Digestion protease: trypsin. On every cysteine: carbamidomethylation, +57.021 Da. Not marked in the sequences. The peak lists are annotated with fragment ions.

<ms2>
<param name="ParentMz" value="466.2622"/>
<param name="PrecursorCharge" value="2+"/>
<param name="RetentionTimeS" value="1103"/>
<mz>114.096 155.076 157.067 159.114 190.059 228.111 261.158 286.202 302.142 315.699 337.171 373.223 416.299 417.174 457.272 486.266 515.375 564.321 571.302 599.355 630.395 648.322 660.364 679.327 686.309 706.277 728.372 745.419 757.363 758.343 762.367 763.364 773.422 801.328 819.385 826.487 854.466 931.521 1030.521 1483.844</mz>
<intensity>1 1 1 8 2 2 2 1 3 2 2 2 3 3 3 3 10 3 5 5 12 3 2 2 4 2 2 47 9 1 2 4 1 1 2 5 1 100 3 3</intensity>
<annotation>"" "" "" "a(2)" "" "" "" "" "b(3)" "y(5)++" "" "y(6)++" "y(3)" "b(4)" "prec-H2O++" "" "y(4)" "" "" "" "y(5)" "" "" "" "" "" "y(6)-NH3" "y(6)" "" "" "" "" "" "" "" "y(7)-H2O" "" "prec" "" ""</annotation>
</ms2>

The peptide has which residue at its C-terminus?
That is arginine (R).

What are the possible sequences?
SVDDVIKR
Reliability: very strong, 99%

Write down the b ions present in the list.
b3 and b4.

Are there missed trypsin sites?
No cut occurred after K7, so the count is 1.

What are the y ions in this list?
y3, y4, y5 and y6.